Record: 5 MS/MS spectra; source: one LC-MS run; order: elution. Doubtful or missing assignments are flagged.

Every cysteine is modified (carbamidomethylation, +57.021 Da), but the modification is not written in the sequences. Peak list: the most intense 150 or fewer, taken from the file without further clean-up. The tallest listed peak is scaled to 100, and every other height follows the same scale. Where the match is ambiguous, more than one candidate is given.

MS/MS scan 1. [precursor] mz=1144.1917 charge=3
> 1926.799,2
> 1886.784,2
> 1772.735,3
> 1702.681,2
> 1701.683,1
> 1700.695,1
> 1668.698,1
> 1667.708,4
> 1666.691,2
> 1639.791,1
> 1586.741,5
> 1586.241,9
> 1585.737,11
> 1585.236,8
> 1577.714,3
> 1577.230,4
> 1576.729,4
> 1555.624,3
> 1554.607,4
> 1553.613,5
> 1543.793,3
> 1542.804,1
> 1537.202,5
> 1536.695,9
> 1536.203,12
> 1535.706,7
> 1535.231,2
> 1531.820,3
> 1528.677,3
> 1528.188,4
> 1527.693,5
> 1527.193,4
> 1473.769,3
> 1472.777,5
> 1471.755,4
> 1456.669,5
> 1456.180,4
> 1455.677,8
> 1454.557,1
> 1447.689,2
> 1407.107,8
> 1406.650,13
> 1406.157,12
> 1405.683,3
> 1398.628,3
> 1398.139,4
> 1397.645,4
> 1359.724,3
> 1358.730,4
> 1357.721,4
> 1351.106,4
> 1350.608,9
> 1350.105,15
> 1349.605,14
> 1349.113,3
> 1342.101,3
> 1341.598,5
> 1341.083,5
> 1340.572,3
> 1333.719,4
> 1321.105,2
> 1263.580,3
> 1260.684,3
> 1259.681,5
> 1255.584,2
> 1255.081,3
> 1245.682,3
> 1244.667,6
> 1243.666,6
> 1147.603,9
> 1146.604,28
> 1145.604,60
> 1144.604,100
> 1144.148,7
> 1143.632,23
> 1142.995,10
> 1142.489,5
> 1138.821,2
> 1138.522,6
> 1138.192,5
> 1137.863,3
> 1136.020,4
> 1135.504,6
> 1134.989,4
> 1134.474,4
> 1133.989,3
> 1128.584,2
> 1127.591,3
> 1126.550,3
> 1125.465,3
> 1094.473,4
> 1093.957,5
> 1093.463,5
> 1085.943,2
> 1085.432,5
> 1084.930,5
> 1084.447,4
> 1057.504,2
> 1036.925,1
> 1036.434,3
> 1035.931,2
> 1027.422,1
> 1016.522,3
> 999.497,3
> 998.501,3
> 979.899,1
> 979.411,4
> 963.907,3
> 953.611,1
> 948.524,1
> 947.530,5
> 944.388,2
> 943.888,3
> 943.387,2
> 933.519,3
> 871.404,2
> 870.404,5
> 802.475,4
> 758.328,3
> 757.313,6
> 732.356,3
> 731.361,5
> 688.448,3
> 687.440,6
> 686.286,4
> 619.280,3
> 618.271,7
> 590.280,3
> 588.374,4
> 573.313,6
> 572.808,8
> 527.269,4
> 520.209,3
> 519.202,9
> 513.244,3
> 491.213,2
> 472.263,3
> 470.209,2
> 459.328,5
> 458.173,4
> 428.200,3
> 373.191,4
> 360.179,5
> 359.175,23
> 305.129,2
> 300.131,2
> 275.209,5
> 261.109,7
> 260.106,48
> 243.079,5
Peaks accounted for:
b(2)	260.106
b(3)	359.175
y(24)++ M+1	1350.105
y(24)++	1349.605
y(25)++ M+1	1406.650
y(27)++ M+1	1536.203
y(25)++	1406.157
y(28)++ M+1	1585.737
y(24)++ M+2	1350.608
b(4)	519.202
y(27)++ M+2	1536.695
y(28)++ M+2	1586.241
y(26)++	1455.677
y(28)++	1585.236
y(10)++	572.808
b(2) M+1	261.109
y(27)++	1535.706
b(5)	618.271
y(6)	687.440
y(10)++ M+1	573.313
y(11) M+1	1244.667
y(20)++	1135.504
precursor-NH3+++ M+2	1138.522
y(11)	1243.666
b(2)-NH3	243.079
y(24)-NH3++	1341.083
y(27)-NH3++ M+1	1527.693
y(28)++ M+3	1586.741
b(19)-NH3++ M+1	1085.432
y(4)	459.328
precursor-NH3+++ M+1	1138.192
b(6)	731.361
b(19)-NH3++	1084.930
y(2)	275.209
b(19)++ M+1	1093.957
b(19)++	1093.463
b(13)-H2O	1553.613
y(27)++ M+3	1537.202
b(3) M+1	360.179
b(10)-NH3	1142.489
y(26)++ M+1	1456.180
y(27)-NH3++ M+2	1528.188
y(13)	1471.755
b(20)-NH3++	1134.474
y(25)-NH3++	1397.645
y(12)	1357.721
b(17)++	979.411
y(5)	588.374
int(CVL)	373.191
int(PNMD)	458.173
y(25)-NH3++ M+1	1398.139
b(13)-H2O M+1	1554.607
y(12) M+1	1358.730
b(19)-H2O++	1084.447
y(27)-NH3++	1527.193
y(28)-NH3++ M+1	1577.230
y(7)	802.475
y(24)++ M+3	1351.106
int(PNMDVE)	686.286
y(28)-NH3++	1576.729
y(10)-NH3	1127.591
precursor-NH3+++	1137.863
b(18)++	1036.434
y(6) M+1	688.448
b(5) M+1	619.280
int(VCVL)	472.263
b(4) M+1	520.209
y(27)-NH3++ M+3	1528.677
b(16)++	943.888
y(24)-H2O++	1340.572
y(22)++	1263.580
a(5)	590.280
b(13)-H2O M+2	1555.624
y(8)	933.519
y(22)-NH3++	1255.081
y(12) M+2	1359.724
b(20)-H2O++	1133.989
int(ANN)	300.131
b(19)-NH3++ M+2	1085.943
b(16)	1886.784
b(16)++ M+1	944.388
a(4)	491.213
y(23)++	1321.105
y(22)-NH3++ M+1	1255.584
y(15)-H2O	1639.791
b(14)	1700.695
b(18)-H2O++	1027.422
y(14)	1542.804
Putative peptide: MQVCVLGDQQHCDEAN(+0.98)ANNVPNMDVEALKK via the M+2 peak - 0.75 / MQVCVLGDQQHCDEANAN(+0.98)NVPNMDVEALKK via the M+2 peak - 0.10
Species: Psylliodes chrysocephalus

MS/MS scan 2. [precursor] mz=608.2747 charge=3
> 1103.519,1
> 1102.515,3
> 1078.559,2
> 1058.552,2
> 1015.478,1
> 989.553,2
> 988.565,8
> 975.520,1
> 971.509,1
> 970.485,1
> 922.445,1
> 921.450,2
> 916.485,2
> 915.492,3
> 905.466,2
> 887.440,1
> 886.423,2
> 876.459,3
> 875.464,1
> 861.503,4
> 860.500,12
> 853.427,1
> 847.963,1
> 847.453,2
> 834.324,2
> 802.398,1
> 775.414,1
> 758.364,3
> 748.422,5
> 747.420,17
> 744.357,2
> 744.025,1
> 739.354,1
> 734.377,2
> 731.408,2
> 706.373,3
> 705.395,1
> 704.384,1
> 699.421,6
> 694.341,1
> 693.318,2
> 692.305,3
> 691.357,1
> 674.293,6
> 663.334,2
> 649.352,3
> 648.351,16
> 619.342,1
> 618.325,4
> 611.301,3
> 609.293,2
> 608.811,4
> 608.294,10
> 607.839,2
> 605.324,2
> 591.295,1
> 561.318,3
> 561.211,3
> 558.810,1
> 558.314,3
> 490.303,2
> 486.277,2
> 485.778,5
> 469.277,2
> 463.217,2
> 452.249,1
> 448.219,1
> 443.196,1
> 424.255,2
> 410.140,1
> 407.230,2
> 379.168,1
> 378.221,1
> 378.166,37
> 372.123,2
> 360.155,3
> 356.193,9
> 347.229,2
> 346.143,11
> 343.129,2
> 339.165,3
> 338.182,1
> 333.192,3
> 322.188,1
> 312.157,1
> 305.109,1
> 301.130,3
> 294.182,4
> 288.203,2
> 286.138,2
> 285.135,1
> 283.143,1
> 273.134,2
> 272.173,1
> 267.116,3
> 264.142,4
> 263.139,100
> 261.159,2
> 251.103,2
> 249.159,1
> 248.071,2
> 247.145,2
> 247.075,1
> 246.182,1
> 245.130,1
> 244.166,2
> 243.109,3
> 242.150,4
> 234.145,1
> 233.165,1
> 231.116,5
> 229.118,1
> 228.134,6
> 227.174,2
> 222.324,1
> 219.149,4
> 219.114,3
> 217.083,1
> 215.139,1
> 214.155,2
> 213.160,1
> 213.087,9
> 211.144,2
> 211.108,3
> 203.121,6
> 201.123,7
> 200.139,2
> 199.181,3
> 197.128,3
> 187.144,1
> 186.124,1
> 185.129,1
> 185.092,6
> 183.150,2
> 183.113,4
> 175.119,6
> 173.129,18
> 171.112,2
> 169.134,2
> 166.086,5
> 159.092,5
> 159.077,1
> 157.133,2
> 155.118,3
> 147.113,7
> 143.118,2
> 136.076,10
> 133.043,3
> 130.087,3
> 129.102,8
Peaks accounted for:
y(1)-H2O	129.102
y(1)	147.113
b(5)	674.293
Imm-W	159.092
y(5)	618.325
b(4)	561.211
y(1)-NH3	130.087
y(2)	333.192
a(1)	133.043
y(6)	731.408
b(6)	834.324
y(3)	448.219
Putative peptide: CRDELCQ(+0.98)ELGIDWK - 0.70 / CRDELCQELGIDWK via the M+1 peak - 0.05
Deamidation and a 13C precursor both add about 1 Da.

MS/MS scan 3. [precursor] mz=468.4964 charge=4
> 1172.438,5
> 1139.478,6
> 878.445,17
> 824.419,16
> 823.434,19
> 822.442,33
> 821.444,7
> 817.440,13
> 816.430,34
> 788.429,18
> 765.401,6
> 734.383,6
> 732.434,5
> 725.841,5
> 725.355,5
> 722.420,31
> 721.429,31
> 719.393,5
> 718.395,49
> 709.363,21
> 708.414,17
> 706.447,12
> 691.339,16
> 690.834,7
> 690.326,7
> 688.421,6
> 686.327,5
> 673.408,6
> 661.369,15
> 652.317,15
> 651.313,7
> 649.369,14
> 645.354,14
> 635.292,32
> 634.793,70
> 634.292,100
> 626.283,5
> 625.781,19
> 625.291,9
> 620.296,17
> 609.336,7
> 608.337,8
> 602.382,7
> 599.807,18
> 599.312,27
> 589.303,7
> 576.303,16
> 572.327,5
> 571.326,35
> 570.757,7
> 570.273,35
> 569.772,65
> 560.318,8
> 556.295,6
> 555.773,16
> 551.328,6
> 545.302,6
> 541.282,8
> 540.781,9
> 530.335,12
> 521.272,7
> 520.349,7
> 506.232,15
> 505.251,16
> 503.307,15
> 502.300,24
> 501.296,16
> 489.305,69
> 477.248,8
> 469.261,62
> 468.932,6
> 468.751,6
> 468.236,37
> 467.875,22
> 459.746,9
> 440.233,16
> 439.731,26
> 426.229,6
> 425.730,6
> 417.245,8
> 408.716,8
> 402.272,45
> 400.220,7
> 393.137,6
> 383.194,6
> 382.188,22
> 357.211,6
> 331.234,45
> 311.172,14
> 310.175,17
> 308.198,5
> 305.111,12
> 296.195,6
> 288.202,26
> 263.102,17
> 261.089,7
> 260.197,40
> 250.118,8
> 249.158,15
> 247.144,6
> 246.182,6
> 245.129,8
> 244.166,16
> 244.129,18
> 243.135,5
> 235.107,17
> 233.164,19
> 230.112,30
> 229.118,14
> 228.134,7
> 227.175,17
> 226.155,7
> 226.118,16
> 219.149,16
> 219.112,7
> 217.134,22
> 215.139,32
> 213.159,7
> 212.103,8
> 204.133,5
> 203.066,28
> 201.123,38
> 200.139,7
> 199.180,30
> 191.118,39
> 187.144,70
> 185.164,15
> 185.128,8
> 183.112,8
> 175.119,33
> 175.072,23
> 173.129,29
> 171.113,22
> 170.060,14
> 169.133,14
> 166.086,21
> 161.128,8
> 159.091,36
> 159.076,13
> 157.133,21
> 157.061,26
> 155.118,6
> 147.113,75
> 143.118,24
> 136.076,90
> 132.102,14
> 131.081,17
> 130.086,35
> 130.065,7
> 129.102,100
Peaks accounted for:
b(10)++	634.292
y(1)-H2O	129.102
y(1)	147.113
b(10)++ M+1	634.793
y(5)	489.305
b(9)++	569.772
y(4)	402.272
y(3)	331.234
y(2)	260.197
Imm-W	159.091
b(9)++ M+1	570.273
y(1)-NH3	130.086
b(10)++ M+2	635.292
int(SAA)	230.112
b(7)++	439.731
b(10)-NH3++	625.781
b(7)	878.445
b(11)++ M+1	691.339
b(8)++	505.251
b(7)++ M+1	440.233
b(10)-H2O++	625.291
int(SAA-H2O)	212.103
b(11)++	690.834
b(2)	226.155
y(6)	602.382
y(7)-H2O++	357.211
b(10)-NH3++ M+1	626.283
b(12)-NH3++	725.841
Putative peptide: KPEWVTHMEELSAALK via the M+2 peak - 0.99
Formula: C84H133N21O25S | Cleavages seen: 10 of 15 | Species: Psylliodes chrysocephalus | Order not shown by the fragments: K1-P2, E3-H7

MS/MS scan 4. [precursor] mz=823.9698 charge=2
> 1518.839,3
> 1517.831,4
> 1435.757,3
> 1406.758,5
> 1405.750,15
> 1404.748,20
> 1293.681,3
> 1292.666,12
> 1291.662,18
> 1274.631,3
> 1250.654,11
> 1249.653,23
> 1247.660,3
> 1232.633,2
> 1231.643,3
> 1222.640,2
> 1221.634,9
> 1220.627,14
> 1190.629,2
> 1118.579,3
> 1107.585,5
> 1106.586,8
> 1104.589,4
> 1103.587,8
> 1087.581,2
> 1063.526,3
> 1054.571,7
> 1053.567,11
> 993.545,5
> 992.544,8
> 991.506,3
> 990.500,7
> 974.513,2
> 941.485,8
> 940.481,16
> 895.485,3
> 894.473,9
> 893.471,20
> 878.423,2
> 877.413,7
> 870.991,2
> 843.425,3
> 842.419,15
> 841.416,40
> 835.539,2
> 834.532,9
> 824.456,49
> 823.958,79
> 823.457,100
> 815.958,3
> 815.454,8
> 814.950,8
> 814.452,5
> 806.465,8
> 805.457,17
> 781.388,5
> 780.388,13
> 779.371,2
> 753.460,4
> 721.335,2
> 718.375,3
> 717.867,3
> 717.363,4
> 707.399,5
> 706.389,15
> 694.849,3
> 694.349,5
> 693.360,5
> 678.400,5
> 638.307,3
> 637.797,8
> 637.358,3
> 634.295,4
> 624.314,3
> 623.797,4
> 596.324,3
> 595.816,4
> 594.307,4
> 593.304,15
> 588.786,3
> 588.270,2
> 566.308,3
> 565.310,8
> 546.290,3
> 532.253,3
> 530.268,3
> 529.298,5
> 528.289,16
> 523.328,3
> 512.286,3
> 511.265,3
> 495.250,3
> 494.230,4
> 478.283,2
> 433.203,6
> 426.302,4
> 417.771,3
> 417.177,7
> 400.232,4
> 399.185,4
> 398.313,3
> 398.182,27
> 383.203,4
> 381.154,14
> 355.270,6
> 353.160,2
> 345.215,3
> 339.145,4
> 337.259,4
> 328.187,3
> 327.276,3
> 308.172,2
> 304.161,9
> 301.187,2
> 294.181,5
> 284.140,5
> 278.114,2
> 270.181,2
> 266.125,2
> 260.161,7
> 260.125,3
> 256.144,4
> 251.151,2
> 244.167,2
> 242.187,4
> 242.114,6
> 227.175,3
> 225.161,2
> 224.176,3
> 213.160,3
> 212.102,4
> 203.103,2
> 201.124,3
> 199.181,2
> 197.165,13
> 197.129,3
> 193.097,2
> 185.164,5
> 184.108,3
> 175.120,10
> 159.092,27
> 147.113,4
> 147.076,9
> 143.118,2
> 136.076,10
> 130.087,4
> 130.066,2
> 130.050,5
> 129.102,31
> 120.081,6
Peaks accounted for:
y(12)	1404.748
y(7)	893.471
y(11)	1291.662
y(12) M+1	1405.750
y(10)	1220.627
y(6)	780.388
y(11) M+1	1292.666
y(1)	175.120
y(2)	304.161
y(10) M+1	1221.634
y(7) M+1	894.473
y(9)	1106.586
y(8)	992.544
precursor-NH3++ M+1	815.454
precursor-NH3++	814.950
Imm-F	120.081
b(3)	355.270
y(3)	433.203
y(6) M+1	781.388
y(9) M+1	1107.585
precursor-H2O++	814.452
y(8) M+1	993.545
y(5)	693.360
y(12) M+2	1406.758
b(2)	242.187
b(4)	426.302
b(7)	753.460
y(13)	1517.831
b(3)-H2O	337.259
y(4)	546.290
y(11) M+2	1293.681
a(4)	398.313
y(13) M+1	1518.839
a(3)	327.276
b(5)-NH3	523.328
b(2)-H2O	224.176
y(11)-NH3	1274.631
precursor-NH3++ M+2	815.958
y(10) M+2	1222.640
b(2)-NH3	225.161
Putative peptide: KILANNVLSFIEER via the M+1 peak - 0.99
Formula: C74H124N20O22 | Cleavages seen: 13 of 13 | Species: Psylliodes chrysocephalus | Order not shown by the fragments: none

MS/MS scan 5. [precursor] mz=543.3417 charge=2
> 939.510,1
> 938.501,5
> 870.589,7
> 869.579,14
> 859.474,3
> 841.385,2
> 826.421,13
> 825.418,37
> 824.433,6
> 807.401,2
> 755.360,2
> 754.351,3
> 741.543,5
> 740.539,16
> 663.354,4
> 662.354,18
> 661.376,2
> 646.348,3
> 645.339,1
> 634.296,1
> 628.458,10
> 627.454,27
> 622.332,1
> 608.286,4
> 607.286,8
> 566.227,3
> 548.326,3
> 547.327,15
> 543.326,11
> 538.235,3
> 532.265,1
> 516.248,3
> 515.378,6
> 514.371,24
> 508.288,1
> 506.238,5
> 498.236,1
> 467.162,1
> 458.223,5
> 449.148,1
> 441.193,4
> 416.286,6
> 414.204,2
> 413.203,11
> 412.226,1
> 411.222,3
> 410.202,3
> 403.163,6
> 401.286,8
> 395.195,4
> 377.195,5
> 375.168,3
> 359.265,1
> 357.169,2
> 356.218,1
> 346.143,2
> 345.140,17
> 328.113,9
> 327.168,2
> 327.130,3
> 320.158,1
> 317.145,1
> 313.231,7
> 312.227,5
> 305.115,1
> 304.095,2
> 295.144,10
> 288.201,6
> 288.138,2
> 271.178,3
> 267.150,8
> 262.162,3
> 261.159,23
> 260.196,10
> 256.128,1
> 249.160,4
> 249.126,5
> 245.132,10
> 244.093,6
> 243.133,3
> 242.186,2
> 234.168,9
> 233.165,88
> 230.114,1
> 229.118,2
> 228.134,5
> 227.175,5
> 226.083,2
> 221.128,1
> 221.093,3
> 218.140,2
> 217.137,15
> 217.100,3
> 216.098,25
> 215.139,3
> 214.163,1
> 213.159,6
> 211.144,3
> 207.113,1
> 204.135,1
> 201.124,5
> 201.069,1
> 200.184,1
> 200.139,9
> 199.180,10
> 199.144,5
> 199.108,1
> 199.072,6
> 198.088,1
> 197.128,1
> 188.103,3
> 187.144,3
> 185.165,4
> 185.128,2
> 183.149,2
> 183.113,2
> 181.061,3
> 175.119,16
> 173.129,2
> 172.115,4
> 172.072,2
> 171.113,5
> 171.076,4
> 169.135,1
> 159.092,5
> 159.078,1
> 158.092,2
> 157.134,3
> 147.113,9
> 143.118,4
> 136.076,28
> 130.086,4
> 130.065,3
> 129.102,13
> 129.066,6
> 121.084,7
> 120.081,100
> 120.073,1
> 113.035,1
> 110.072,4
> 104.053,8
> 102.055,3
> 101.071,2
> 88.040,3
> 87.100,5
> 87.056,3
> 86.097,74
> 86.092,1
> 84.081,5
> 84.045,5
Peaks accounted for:
Imm-L/I	86.097
y(5)	627.454
b(2)	216.098
y(4)	514.371
b(3)	345.140
y(1)	175.119
y(6)	740.539
y(7)	869.579
y(5) M+1	628.458
b(3)-NH3	328.113
y(3)	401.286
y(7) M+1	870.589
b(2)-NH3	199.072
y(2)	288.201
y(4) M+1	515.378
y(6) M+1	741.543
Imm-E-H2O	84.045
b(4)	458.223
Imm-L/I M+1	87.100
b(4)-NH3	441.193
y(2)-NH3	271.178
Imm-E	102.055
Imm-N	87.056
b(3)-H2O	327.130
a(2)	188.103
b(2) M+1	217.100
y(1)-NH3	158.092
b(3) M+1	346.143
b(2)-H2O	198.088
a(3)	317.145
int(ELI)	356.218
Putative peptide: TNELILILR via the M+1 peak - 0.99
Formula: C49H89N13O14 | Cleavages seen: 7 of 8 | Species: Psylliodes chrysocephalus | Order not shown by the fragments: T1-N2

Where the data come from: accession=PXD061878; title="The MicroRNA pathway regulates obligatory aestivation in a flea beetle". The biological material was derived from Psylliodes chrysocephalus. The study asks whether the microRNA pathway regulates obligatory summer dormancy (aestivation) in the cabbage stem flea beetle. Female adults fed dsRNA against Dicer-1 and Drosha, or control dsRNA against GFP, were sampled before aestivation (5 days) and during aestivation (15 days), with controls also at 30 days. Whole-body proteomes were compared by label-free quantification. Digest: trypsin. Instrument used: Q Exactive. Fragmentation used: HCD.